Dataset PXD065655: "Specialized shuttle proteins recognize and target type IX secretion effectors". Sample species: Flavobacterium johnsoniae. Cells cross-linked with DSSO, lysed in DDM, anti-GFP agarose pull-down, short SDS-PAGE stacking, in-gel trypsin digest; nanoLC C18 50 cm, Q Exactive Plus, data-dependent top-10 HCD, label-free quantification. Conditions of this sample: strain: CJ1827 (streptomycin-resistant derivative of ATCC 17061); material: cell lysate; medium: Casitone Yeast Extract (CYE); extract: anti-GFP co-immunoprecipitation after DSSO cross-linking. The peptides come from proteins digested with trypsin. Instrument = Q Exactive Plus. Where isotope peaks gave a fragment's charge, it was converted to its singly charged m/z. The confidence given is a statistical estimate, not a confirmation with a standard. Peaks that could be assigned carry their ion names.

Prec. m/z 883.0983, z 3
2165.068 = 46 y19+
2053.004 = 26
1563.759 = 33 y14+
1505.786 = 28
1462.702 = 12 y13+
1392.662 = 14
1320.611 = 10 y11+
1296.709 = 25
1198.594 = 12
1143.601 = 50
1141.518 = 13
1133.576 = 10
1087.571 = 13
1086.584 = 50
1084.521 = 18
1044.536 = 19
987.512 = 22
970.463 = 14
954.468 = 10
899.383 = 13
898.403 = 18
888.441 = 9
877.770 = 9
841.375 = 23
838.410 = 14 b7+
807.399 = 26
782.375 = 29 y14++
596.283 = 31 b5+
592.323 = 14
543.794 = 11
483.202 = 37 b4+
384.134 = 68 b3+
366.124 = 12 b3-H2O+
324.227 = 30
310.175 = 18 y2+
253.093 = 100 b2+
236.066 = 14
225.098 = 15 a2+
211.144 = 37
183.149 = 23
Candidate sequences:
  DHMVLLEFVTAAGITHGM(cam)DELYK, unlikely
  DHMVLLEFVTAAGITHGMD(cam)ELYK, unlikely
  DHMVLLEFVTAAGITH(cam)GMDELYK, unlikely
  DHMVLLEFVTAAGITHGMDE(cam)LYK, unlikely
The site of the modification is ambiguous.
Measured neutral mass: 2646.273 Da